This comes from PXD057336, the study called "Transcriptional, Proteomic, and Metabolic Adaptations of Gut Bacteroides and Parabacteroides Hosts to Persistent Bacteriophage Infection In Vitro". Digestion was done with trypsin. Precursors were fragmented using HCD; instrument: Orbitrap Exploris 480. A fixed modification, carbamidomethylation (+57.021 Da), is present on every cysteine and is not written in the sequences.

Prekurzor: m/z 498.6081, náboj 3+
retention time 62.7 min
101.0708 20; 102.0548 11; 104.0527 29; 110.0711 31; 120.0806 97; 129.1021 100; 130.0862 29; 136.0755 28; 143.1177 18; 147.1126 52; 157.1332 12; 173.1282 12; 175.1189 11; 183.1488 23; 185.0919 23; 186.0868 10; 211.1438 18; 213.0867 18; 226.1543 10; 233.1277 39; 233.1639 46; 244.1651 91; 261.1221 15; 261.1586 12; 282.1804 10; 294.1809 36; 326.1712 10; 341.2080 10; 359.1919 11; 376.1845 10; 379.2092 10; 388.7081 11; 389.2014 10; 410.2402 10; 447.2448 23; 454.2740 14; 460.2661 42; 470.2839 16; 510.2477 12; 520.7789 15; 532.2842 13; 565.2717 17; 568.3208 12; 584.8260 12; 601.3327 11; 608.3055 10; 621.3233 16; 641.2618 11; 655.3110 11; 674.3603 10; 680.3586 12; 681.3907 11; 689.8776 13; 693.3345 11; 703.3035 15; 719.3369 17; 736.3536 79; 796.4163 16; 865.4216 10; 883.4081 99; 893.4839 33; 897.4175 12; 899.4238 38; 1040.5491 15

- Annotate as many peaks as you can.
  147.1126 -> y1 +K; 568.3208 -> y5; 341.2080 -> y6^2 +L; 796.4163 -> y7 +D; 893.4839 -> y8 +P; 447.2448 -> y8^2; 584.8260 -> y10^2 +KF; 460.2661 -> y12^3 +PL; 213.0867 -> b2 +DP; 326.1712 -> b3 +L; 454.2740 -> b4 +K; 601.3327 -> b5 +F; 1040.5491 -> b9; 520.7789 -> b9^2; 674.3603 -> b12^2 +HAV; 129.1021 -> y1-H2O; 130.0862 -> y1-NH3; 185.0919 -> a2; 110.0711 -> immonium H; 120.0806 -> immonium F

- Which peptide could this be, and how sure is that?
  DPLKFPDLNHAVK, 99%